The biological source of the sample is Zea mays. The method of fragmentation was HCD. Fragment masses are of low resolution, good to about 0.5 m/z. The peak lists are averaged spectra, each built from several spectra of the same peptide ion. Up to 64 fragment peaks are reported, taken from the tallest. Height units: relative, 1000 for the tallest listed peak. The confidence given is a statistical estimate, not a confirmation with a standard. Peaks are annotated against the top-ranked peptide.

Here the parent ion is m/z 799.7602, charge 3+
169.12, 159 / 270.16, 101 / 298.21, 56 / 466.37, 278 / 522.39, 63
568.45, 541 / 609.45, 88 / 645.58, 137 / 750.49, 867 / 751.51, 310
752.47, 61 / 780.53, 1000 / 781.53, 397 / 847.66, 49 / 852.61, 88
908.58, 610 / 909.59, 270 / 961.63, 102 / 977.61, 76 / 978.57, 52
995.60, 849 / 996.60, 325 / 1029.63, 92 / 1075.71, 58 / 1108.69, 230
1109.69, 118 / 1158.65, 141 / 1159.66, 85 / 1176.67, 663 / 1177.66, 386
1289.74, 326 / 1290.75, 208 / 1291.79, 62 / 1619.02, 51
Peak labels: 780.53: y8+, 750.49: b7+, 995.60: y11+, 1176.67: b11+, 908.58: y10+, 568.45: y6+, 781.53: y8+ isotope, 1177.66: b11+ isotope, 1289.74: b12+, 996.60: y11+ isotope, 751.51: b7+ isotope, 909.59: y10+ isotope, 1108.69: y12+, 1290.75: b12+ isotope, 1158.65: b11-H2O+, 645.58: b12++, 1109.69: y12+ isotope, 1029.63: b10-H2O+, 609.45: a6+, 1159.66: b11-H2O+ isotope, 977.61: y11-H2O+, 298.21: y3-NH3+, 847.66: b8+
Peptide call: DVGEVHIPLSELLSGAPDGPVPAK
Match probability: 0.90
Alternative assignments: n/a
Modifications: none
Elemental formula: C107H173N27O35
Theoretical neutral mass: 2396.2587 Da
Matched intensity: 88%
Bond coverage: 8 of 23